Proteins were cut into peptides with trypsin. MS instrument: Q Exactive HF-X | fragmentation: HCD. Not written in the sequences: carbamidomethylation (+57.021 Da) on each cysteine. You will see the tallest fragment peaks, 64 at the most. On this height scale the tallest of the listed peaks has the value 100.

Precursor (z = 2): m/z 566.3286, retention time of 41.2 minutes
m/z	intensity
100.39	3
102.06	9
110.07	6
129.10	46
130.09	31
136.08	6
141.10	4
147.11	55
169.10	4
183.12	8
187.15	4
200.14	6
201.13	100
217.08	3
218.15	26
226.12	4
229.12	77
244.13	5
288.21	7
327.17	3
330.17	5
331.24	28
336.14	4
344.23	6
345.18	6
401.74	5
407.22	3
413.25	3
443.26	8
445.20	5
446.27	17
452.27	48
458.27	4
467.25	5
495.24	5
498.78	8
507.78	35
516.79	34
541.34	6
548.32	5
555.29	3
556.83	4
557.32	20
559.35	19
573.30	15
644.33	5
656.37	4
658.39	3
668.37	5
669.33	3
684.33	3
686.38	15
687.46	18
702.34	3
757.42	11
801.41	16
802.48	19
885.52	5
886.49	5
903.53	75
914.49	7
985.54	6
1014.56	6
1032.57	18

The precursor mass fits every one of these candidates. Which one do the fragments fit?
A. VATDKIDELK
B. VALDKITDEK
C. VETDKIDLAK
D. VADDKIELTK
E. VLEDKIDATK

(C)

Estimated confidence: 90%
Identified fragments:
ion	m/z
immonium E	102.06
y(1)-H2O	129.10
y(1)-NH3	130.09
y(1)	147.11
y(2)-H2O	200.14
a(2)	201.13
TD internal	217.08
y(2)	218.15
b(2)	229.12
DK internal	244.13
TDK-H2O internal	327.17
b(3)	330.17
y(3)	331.24
y(6)^2	344.23
TDK internal	345.18
y(7)^2	401.74
IDLA internal	413.25
y(8)-H2O^2	443.26
b(4)	445.20
y(4)	446.27
y(8)^2	452.27
TDKI internal	458.27
y(9)-H2O^2	507.78
y(9)^2	516.79
y(5)-H2O	541.34
b(5)-H2O	555.29
p-H2O^2	557.32
y(5)	559.35
b(5)	573.30
a(6)	658.39
b(6)-H2O	668.37
b(6)	686.38
y(6)	687.46
b(7)	801.41
y(7)	802.48
y(8)-H2O	885.52
y(8)	903.53
b(8)	914.49
b(9)	985.54
y(9)-H2O	1014.56
y(9)	1032.57